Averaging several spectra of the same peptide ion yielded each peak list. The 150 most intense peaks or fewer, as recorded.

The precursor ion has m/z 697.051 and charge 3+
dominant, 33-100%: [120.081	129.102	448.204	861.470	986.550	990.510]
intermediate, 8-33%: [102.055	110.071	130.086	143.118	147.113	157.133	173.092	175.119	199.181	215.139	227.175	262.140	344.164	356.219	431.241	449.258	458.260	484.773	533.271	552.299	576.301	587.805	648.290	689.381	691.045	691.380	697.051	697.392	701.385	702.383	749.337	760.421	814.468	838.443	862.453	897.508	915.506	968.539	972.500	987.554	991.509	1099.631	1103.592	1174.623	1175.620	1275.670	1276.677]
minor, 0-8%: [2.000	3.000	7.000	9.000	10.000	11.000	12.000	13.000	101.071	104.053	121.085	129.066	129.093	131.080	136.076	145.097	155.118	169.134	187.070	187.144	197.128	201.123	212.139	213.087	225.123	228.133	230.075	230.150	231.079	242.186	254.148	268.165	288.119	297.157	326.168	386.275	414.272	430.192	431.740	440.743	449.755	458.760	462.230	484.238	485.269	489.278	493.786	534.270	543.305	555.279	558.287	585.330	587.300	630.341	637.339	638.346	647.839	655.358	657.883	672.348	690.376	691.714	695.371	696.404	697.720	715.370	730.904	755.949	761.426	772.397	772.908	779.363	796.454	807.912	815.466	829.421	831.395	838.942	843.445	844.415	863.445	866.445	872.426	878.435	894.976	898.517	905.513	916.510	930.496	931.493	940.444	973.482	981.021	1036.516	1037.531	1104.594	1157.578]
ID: KTAIESALTALETALKGEDK (confidence 99%)
Formula: C90H157N23O33
Bond coverage: 18 of 19
Organism: Escherichia coli
Assignments: y1-H2O (129.102); y9 (990.510); y8 (861.470); y4 (448.204); b10 (986.550); y11 (1174.623); b7 (701.385); y2 (262.140); b8 (814.468); y10 (1103.592); y9 isotope (991.509); parent^3+ isotope (697.392); y7 (760.421); y1 (147.113); y5 (576.301); b9-H2O (897.508); parent^3+ (697.051); y6 (689.381); y12 (1275.670); int(LT) (215.139); Imm-E (102.055); y8^2+ (431.241); b9-H2O^2+ (449.258); b10-H2O^2+ (484.773); y1-NH3 (130.086); y9-H2O (972.500); y11 isotope (1175.620); y10^2+ (552.299); y16^2+ (838.443); int(TA) (173.092); parent-H2O^3+ isotope (691.380); y11^2+ (587.805); b9 (915.506); b11 (1099.631); parent-H2O^3+ (691.045); b9^2+ (458.260); y12 isotope (1276.677); b10 isotope (987.554); b10-H2O (968.539); b7 isotope (702.383); b10^2+ (493.786); int(TA-CO) (145.097); int(LT-H2O) (197.128); y12^2+ (638.346); y10 isotope (1104.594); parent^3+ 2nd isotope (697.720); y7 isotope (761.426); b5 (543.305); y4-H2O (430.192); b10-H2O^2+ isotope (485.269); parent-H2O^3+ 2nd isotope (691.714); b2 (230.150); b4 (414.272); y11-NH3 (1157.578); b9^2+ isotope (458.760); b9-H2O^2+ isotope (449.755); int(LK) (242.186); y9-NH3 (973.482); b18-H2O^2+ (905.513); y16-H2O^2+ (829.421); b6 (630.341); y6 isotope (690.376); b9-H2O isotope (898.517); y8^2+ isotope (431.740); y16^2+ isotope (838.942); y18^2+ (930.496); b9 isotope (916.510); a4 (386.275); b8 isotope (815.466); y8-H2O (843.445); y17^2+ (894.976); int(GE) (187.070); b2-H2O (212.139); y5-H2O (558.287); b8-H2O (796.454); int(ESA) (288.119); y6-NH3 (672.348); y19^2+ (981.021); int(LT-CO) (187.144)

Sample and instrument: The sample comes from Escherichia coli. Method used for fragmentation: HCD.